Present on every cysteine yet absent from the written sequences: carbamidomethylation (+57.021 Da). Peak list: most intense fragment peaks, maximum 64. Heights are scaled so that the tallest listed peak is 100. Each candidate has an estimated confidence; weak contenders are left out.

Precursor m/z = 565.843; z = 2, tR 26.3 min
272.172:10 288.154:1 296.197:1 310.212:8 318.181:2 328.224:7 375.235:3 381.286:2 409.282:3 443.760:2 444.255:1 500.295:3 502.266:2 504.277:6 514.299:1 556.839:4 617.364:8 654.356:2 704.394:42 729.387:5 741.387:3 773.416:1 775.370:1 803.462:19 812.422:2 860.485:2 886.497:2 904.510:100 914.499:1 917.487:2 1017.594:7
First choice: IITVSLETVR
Assignment confidence: 99%
Other candidates: n/a
Mods: none
Formula: C50H91N13O16
Cleavages seen: 7 of 9
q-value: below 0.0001
From protein: Restriction/modification enzyme (MXAN_1808, Q1DBB9)
Protein's organism: Myxococcus xanthus
Fragment ions: TVS internal (288.154); b3-H2O (310.212); b3 (328.224); y3 (375.235); b4-H2O (409.282); y9-H2O(2+) (500.295); y4 (504.277); parent-H2O(2+) (556.839); y5 (617.364); y6 (704.394); y7 (803.462); y8-H2O (886.497); y8 (904.510); y9 (1017.594)
Probably co-isolated: GIFASGPLDPR/2 at m/z 565.31, with y2 (272.172); b3 (318.181); y6 (654.356); y7 (741.387); y8 (812.422)

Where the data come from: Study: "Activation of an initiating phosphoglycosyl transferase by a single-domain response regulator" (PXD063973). Organism(s): Myxococcus xanthus DK 1622. Protease for the digest: trypsin. Instrument: Orbitrap Exploris 480 (fragmentation by HCD).